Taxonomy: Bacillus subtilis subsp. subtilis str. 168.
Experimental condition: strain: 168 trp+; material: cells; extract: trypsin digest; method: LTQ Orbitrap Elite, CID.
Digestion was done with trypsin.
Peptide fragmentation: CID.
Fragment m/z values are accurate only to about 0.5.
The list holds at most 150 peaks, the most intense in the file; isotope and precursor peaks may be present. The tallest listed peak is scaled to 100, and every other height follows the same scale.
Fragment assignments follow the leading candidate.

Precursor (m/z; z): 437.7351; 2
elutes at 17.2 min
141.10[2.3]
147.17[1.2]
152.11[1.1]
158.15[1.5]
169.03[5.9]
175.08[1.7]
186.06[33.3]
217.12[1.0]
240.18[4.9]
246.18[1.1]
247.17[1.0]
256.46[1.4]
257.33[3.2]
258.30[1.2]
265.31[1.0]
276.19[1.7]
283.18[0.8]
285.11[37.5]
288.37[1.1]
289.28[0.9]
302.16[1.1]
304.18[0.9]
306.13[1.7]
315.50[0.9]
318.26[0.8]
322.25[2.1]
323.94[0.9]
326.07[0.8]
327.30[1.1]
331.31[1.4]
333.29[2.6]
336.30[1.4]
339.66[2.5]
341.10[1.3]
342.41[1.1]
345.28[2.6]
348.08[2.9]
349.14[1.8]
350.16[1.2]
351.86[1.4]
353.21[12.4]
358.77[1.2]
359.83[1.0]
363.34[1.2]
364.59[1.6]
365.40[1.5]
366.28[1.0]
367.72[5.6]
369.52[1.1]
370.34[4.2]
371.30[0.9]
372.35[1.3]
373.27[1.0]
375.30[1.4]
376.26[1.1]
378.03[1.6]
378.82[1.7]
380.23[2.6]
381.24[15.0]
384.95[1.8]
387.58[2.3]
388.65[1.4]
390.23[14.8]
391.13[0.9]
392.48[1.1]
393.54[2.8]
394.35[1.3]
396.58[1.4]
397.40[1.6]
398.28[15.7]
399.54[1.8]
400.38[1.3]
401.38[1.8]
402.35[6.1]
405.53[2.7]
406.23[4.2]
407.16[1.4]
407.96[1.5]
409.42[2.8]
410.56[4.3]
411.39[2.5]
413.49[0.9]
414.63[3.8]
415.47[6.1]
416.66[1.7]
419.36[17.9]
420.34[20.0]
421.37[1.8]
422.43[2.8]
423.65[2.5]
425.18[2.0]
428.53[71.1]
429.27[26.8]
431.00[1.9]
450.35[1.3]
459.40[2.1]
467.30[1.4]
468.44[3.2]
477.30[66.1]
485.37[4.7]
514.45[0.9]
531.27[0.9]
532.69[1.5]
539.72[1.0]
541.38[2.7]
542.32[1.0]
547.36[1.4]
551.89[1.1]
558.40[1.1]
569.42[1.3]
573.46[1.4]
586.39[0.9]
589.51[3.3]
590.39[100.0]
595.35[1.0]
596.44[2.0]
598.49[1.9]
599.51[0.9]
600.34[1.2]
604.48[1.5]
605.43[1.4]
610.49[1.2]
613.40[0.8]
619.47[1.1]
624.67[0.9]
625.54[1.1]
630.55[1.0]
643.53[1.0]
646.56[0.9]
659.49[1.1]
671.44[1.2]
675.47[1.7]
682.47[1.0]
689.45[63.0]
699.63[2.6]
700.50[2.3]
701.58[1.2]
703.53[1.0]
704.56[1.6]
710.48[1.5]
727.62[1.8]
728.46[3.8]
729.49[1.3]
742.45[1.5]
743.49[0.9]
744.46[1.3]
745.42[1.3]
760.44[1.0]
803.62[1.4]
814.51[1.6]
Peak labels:
ion	m/z
y3 +GEK	333.29
y4 +G	390.23
y5 +S	477.30
y6 +L	590.39
y7 +V	689.45
y7^2+	345.28
y8^2+ +N	402.35
b2 +AN	186.06
b3 +V	285.11
b4 +L	398.28
b5 +S	485.37
b8 +GGE	728.46
b2-NH3	169.03
b4-H2O	380.23
b4-NH3	381.24
a3	257.33
a4	370.34
precursor-H2O^2+	428.53
y4 13C	391.13
b8 13C	729.49
Ranked matches:
* ANVLSGGEK (near certain, 99%)
PTMs: none; Chemical formula: C36H63N11O14; Mass error: +0.1 ppm; Protein match: Uncharacterized ABC transporter ATP-binding protein YkpA (ykpA, O31716); Species: Bacillus subtilis; Observed mass: 873.456 Da